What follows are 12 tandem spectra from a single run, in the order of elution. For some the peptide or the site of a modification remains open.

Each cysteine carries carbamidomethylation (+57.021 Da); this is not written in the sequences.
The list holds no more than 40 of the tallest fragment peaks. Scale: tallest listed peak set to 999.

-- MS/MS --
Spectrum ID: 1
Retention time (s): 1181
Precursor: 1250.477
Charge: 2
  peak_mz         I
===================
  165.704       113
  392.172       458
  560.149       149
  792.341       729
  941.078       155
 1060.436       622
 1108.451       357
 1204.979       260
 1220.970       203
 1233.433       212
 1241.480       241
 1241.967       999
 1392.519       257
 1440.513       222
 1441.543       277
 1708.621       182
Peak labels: precursor-NH3++ at 1241.967; y6 at 792.341; b9 at 1060.436; y3 at 392.172; y9 at 1108.451; b12 at 1392.519; precursor-H2O++ at 1241.480; y12 at 1440.513; b15 at 1708.621
Proposed peptide: KLECNGENDCGDNSDERDCGR (about even, 60%)

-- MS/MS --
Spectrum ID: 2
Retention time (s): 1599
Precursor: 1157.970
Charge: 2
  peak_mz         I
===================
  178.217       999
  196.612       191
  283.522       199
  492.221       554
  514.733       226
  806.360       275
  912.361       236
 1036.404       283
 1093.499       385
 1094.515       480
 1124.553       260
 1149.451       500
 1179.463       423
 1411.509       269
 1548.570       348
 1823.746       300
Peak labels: y4 at 492.221; precursor-NH3++ at 1149.451; b9 at 1179.463; y12 at 1548.570; y6 at 806.360; b14++ at 912.361
Proposed peptide: LLCENHHCDSNEWQCANK (highly likely, 90%)
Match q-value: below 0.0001; From protein: Low-density lipoprotein receptor-related protein 2 (LRP2, P98164); Taxon: Homo sapiens

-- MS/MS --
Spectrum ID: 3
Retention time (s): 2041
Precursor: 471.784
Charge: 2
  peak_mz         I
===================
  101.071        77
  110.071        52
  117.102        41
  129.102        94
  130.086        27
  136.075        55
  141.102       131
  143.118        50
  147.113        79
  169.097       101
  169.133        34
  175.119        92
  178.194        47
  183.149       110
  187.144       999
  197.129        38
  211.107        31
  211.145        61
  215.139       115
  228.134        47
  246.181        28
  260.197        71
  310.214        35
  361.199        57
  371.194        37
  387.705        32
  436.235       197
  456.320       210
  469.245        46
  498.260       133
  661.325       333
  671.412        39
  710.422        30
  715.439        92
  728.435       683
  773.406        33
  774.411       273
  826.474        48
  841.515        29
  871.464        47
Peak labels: a2 at 187.144; y7 at 728.435; y4 at 456.320; b2 at 215.139; y1-H2O at 129.102; y1 at 147.113; imm. Q at 101.071; y2 at 260.197; b5-H2O at 469.245; y6 at 671.412; b2-H2O at 197.129; int(PVL) at 310.214; y7-H2O at 710.422; y8 at 841.515; y1-NH3 at 130.086
Proposed peptide: TLGSQPVLK (almost certain, 99%)
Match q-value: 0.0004; From protein: Semaphorin-4A (SEMA4A, Q9H3S1); Taxon: Homo sapiens

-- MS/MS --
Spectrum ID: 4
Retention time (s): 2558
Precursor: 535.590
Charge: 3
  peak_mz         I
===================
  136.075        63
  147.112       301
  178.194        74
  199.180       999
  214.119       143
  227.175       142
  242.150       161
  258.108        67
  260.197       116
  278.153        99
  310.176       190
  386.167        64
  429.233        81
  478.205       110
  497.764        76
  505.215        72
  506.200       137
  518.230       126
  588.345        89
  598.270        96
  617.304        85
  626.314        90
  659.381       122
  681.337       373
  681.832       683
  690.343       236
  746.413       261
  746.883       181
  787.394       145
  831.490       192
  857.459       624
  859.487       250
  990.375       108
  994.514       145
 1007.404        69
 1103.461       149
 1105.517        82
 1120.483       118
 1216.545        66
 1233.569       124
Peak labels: y11++ at 681.832; y9-NH3 at 1103.461; y10 at 1233.569; y9 at 1120.483; y10++ at 617.304; y10-NH3 at 1216.545
Proposed peptide: ELELEACSQELQR (about even, 50%)

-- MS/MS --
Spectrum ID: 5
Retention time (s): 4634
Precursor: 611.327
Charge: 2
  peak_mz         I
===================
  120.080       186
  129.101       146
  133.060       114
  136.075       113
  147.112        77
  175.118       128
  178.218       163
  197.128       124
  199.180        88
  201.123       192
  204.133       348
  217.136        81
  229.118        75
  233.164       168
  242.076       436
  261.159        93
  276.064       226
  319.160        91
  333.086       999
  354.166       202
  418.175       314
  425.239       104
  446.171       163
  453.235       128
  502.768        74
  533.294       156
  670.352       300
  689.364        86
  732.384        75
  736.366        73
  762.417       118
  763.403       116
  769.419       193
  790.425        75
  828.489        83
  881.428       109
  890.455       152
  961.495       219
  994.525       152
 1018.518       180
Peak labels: y2 at 204.133; y6 at 670.352; b3 at 354.166; y7 at 769.419; b9 at 1018.518; y5 at 533.294; y1-H2O at 129.101; b4 at 453.235; a2 at 197.128; a4 at 425.239; y3 at 319.160; b6 at 689.364; y1 at 147.112
Proposed peptide: [Gln->pyro-Glu]-QLEVVHTLDGK (almost certain, 99%)
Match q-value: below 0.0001; From protein: E3 UFM1-protein ligase 1 (UFL1, O94874); Taxon: Homo sapiens

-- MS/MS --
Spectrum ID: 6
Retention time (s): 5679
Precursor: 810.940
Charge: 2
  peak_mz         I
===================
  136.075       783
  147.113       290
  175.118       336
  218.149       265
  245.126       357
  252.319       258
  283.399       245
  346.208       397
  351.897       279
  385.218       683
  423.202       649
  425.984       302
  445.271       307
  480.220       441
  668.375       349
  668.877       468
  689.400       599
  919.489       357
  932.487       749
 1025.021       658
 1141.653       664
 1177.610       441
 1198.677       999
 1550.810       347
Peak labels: y11 at 1198.677; b9 at 932.487; y10 at 1141.653; b4 at 423.202; y6 at 689.400; y12++ iso1 at 668.877; b5 at 480.220; y3 at 346.208; y12++ at 668.375; y4 at 445.271; y1 at 147.113; y2 at 218.149
Proposed peptide: DGIHGPLLEPFVQAK (almost certain, 99%)
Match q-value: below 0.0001; From protein: Non-receptor tyrosine-protein kinase TYK2 (TYK2, P29597); Taxon: Homo sapiens

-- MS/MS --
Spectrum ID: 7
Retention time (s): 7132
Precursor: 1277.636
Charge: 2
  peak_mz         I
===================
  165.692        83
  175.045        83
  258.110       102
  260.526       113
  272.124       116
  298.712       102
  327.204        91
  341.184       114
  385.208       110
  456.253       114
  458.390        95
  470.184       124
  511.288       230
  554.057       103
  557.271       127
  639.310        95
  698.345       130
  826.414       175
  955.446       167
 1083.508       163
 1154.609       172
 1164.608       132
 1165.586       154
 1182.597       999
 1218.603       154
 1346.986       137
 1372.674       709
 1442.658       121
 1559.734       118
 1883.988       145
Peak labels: b12 at 1182.597; y13 at 1372.674; int(PDKGL) at 511.288; a12 at 1154.609; y11 at 1218.603; b3 at 272.124; int(PDK) at 341.184; b4 at 385.208; int(QE) at 258.110; int(AALA) at 327.204
Proposed peptide: EAALASEPDKGLPGPEGFLQEQSAI (about even, 60%)

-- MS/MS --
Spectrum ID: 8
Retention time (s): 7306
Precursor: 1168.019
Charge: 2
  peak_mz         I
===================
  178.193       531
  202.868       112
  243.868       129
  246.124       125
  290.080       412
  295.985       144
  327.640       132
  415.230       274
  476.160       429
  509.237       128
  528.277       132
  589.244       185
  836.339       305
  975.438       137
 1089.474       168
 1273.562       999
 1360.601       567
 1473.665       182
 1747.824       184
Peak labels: y12 at 1273.562; y13 at 1360.601; b3 at 476.160; b2 at 290.080; y7 at 836.339; y4 at 415.230; b4 at 589.244; y14 at 1473.665; y10 at 1089.474; b7 at 975.438
Proposed peptide: CEWLCLLSPSGPVCTCPNGK (highly likely, 90%)
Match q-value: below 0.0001; From protein: Prolow-density lipoprotein receptor-related protein 1 (LRP1, Q07954); Taxon: Homo sapiens

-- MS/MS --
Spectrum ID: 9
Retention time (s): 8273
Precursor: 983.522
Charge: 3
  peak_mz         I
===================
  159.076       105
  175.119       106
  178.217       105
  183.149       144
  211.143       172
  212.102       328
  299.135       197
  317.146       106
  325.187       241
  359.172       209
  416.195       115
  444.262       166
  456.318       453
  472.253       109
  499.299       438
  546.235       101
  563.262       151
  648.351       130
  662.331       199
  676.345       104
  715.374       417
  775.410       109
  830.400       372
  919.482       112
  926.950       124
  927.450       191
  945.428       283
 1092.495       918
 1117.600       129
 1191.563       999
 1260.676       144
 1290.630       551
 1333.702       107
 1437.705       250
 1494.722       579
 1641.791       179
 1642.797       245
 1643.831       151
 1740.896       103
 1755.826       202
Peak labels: y4 at 456.318; b8 at 715.374; b3-H2O at 212.102; b4-H2O at 299.135; b10-H2O at 927.450; y21++ at 1117.600; b4 at 317.146; b2 at 159.076
Proposed peptide: TGASIDAVTESGLTPLHVASFMGHLPIVK (about even, 60%)

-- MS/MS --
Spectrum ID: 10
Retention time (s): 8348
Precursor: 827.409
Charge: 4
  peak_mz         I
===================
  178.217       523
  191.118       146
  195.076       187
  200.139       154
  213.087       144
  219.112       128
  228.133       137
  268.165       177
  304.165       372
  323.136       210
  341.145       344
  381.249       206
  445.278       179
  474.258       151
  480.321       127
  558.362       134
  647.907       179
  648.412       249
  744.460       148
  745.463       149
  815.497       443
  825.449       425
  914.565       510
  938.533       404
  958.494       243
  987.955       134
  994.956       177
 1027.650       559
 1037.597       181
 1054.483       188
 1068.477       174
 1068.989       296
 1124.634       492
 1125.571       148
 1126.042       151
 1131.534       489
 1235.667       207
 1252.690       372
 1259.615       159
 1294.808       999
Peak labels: y10 at 1131.534; y18++ at 1068.989; b9 at 958.494; y11 at 1259.615; a2 at 191.118; b2 at 219.112
Proposed peptide: AFVEQVANVVLYSSDYYVKPVAMEEAQEK (about even, 60%)

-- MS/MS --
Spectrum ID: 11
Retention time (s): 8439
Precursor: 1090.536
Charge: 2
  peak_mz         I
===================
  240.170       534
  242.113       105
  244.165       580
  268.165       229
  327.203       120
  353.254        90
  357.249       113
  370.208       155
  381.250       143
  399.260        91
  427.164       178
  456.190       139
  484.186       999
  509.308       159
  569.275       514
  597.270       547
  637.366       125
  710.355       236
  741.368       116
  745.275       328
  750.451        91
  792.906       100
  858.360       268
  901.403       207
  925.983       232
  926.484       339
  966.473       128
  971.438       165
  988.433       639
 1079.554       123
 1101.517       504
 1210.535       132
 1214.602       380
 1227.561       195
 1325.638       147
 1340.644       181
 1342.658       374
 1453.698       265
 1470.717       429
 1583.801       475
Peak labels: b5 at 484.186; y8 at 988.433; y2 at 244.165; b6 at 597.270; a6 at 569.275; y9 at 1101.517; y13 at 1583.801; y12 at 1470.717; y10 at 1214.602; y11 at 1342.658; y16++ iso1 at 926.484; y12-NH3 at 1453.698; b7 at 710.355; y16++ at 925.983; int(PGI) at 268.165; y7 at 901.403; b4 at 427.164; int(PGIIQ) at 509.308; int(IQQ) at 370.208; y11-NH3 at 1325.638; int(PGII) at 381.250; a5 at 456.190; b9 at 966.473; int(PGIIQQ) at 637.366; b10 at 1079.554; y6 at 741.368; y3 at 357.249; int(SPG) at 242.113
Proposed peptide: [Gln->pyro-Glu]-QMSPGIIQQLLSCSCHLPK (almost certain, 99%)
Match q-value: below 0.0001; From protein: Zinc transporter ZIP12 (SLC39A12, Q504Y0); Taxon: Homo sapiens

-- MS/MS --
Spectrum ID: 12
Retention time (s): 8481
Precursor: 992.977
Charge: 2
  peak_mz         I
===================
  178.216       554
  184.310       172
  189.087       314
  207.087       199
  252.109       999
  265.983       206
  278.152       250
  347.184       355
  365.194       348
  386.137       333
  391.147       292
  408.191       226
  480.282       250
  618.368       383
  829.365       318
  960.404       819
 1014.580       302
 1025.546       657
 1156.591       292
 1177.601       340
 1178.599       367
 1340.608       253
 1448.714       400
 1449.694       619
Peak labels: b2 at 252.109; b8 at 960.404; y8 at 1025.546; y5 at 618.368; b3-H2O at 347.184; b3 at 365.194; b7 at 829.365; y9 at 1156.591; y2 at 278.152; int(PYF) at 408.191
Proposed peptide: HNIMDFAMPYFIQVMK (highly likely, 90%)
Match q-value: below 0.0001; From protein: Clathrin heavy chain 1 (CLTC, Q00610); Taxon: Homo sapiens

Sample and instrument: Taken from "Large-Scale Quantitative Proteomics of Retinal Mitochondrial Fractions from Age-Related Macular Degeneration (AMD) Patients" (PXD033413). Biological source: Homo sapiens. The sample: material: retinal pigment epithelium, organelle-enriched fraction; clinical group: early AMD (Minnesota Grading System stage 2). The enzyme used for digestion was trypsin. Measurements were performed with Orbitrap Fusion Lumos as the instrument.